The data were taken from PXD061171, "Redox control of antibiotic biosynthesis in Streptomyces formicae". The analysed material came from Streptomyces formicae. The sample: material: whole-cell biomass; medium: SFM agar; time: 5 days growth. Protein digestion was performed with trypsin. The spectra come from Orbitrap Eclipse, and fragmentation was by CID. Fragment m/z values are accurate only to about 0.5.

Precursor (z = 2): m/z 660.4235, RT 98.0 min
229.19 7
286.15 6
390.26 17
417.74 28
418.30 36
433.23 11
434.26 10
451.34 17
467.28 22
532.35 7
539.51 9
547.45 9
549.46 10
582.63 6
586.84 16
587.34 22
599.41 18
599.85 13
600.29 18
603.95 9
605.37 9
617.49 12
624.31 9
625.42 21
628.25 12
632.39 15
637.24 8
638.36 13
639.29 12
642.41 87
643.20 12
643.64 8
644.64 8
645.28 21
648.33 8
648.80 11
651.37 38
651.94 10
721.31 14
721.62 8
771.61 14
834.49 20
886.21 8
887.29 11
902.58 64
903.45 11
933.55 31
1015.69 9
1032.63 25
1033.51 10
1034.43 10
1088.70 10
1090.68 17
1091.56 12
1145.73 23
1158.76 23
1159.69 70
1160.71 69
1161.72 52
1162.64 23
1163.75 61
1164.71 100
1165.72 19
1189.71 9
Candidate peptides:
* (tmtpro)-IMTALVVLR [0.99]
Modifications: a TMTpro tag on the N-terminus | Elemental formula: C54[13C]7H111N13[15N]2O14S | Calculated mass: 1318.8331 Da | Error: -0.5 ppm | Matched intensity: 27% | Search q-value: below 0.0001 | Residues whose order the peaks leave open: T3-A4
Peak annotations:
  390.26 a1
  418.30 b1
  532.35 b2-NH3
  549.46 b2
  599.41 y5
  632.39 b3-H2O
  651.37 p-H2O++
  721.31 b4
  771.61 y7
  834.49 b5
  902.58 y8
  903.45 y8 13C
  933.55 b6
  1032.63 b7
  1033.51 b7 13C
  1145.73 b8